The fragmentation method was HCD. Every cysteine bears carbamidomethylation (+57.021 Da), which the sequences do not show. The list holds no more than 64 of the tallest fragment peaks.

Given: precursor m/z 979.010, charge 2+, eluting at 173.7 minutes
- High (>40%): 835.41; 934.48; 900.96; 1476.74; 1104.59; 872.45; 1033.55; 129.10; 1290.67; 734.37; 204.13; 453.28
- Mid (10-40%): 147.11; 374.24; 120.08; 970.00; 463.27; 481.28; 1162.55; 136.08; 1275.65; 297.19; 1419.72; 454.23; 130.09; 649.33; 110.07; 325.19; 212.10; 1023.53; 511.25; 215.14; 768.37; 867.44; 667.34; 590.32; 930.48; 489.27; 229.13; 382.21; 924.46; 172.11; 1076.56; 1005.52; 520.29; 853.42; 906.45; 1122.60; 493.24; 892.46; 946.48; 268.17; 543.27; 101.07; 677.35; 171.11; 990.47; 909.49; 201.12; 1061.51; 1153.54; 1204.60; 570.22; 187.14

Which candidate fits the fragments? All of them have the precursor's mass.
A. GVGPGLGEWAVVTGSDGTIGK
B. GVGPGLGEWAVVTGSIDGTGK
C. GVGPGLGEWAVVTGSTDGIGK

GVGPGLGEWAVVTGSTDGIGK, labeled C.

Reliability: 0.99
Annotation: y9 (835.41), y10 (934.48), y19++ (900.96), y15 (1476.74), y12 (1104.59), y18++ (872.45), y11 (1033.55), a2 (129.10), y13 (1290.67), y8 (734.37), y2 (204.13), a6 (453.28), y1 (147.11), y4 (374.24), p-H2O++ (970.00), b6-H2O (463.27), b6 (481.28), y14 (1419.72), PGLGE internal (454.23), y1-NH3 (130.09), b8-H2O (649.33), GPGL internal (325.19), GPG internal (212.10), b11 (1023.53), b8 (667.34), y6 (590.32), y5 (489.27), b10 (924.46), b11-H2O (1005.52), b7-H2O (520.29), b9 (853.42), b10-H2O (906.45), b12 (1122.60), PGL internal (268.17), y7 (677.35), GL internal (171.11), VT internal (201.12)